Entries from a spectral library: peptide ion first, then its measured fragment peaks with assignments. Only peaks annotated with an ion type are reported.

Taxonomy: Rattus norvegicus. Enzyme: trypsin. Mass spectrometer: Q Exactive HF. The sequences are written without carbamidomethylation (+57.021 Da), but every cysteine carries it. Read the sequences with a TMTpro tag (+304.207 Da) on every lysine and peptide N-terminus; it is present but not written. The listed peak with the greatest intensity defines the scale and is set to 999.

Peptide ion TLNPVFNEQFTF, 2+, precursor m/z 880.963
120.081	251	imm F
166.086	39	y1
169.133	71	internal PV-CO
197.128	24	internal PV
216.098	19	internal NE-CO
226.082	27	internal NE-H2O
240.098	36	internal EQ-H2O
244.093	69	internal NE
248.139	26	internal QF-CO
249.123	78	y2-H2O
258.107	45	internal EQ
262.119	77	internal FN
267.134	67	y2
276.134	29	internal QF
305.214	19	cleaved tag
344.197	13	internal PVF
354.141	14	internal NEQ-H2O
359.171	22	internal QFT-H2O
372.151	66	internal NEQ
377.181	18	internal QFT
391.161	74	internal FNE
396.191	27	y3-H2O
406.262	93	b1
458.240	23	internal NPVF
491.351	16	a2
501.335	14	b2-H2O
519.220	39	internal FNEQ
519.346	123	b2
524.250	17	y4-H2O
587.282	39	internal PVFNE
605.394	53	a3
633.389	999	b3
715.341	22	internal PVFNEQ
730.442	214	b4
801.515	219	a5
812.484	32	b5-NH3
829.510	608	b5
948.584	62	a6
976.578	219	b6
1090.621	86	b7
1191.668	15	a8
1219.664	185	b8
1330.696	14	b9-NH3
1347.723	26	b9
1494.792	25	b10
Chance of being right: 99%

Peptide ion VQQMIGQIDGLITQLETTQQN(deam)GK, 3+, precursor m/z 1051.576
186.087	59	internal GQ
197.128	33	internal IT-H2O
215.139	38	internal IT
230.113	123	internal TQ
242.150	27	internal QI
243.134	23	internal LE
286.140	92	internal IDG
299.171	65	internal IGQ
305.214	38	cleaved tag
325.187	31	internal ITQ-H2O
343.197	71	internal ITQ
399.224	35	internal IDGL
404.283	118	b1
414.198	60	internal GQID
451.320	110	y1
472.243	26	internal TQLE
508.341	422	y2
532.342	101	b2
623.369	412	y3
660.400	340	b3
733.418	36	y4-H2O
734.401	121	y4-NH3
751.427	326	y4
763.446	46	a4
791.440	746	b4
862.459	109	y5-NH3
876.530	51	a5
879.486	193	y5
904.524	999	b5
961.546	285	b6
980.533	217	y6
1061.610	41	a7
1064.557	33	y7-NH3
1081.581	248	y7
1089.605	514	b7
1174.696	32	a8
1184.675	27	b8-H2O
1192.608	74	y8-H2O
1202.689	475	b8
1210.624	208	y8
1317.716	158	b9
1323.708	119	y9
1356.725	57	b10-H2O
1374.738	355	b10
1434.744	30	y10-NH3
1451.768	36	y10
1459.827	55	a11
1487.822	244	b11
1552.813	76	y11
1600.906	125	b12
1683.941	36	b13-H2O
1701.956	90	b13
1925.076	25	b15-H2O
1943.094	82	b15
Chance of being right: 99%

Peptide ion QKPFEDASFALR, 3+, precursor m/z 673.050
120.081	103	imm F
158.092	42	y1-NH3
175.119	257	y1
271.177	38	y2-NH3
305.214	112	cleaved tag
405.278	41	a1
433.272	147	b1
489.198	30	internal PFED
593.341	42	y5
664.377	637	y6
779.404	146	y7
837.580	60	a2
865.576	177	b2
908.445	72	y8
1055.516	59	y9
1109.698	31	b4
1134.549	46	y10-H2O
1152.568	713	y10
1238.739	30	b5
1353.766	170	b6
1424.806	60	b7
1493.824	100	b8-H2O
1511.834	169	b8
1584.870	186	y11
1630.906	44	a9
1640.893	49	b9-H2O
1658.902	79	b9
1729.939	79	b10
2017.134	999	prec
Chance of being right: 99%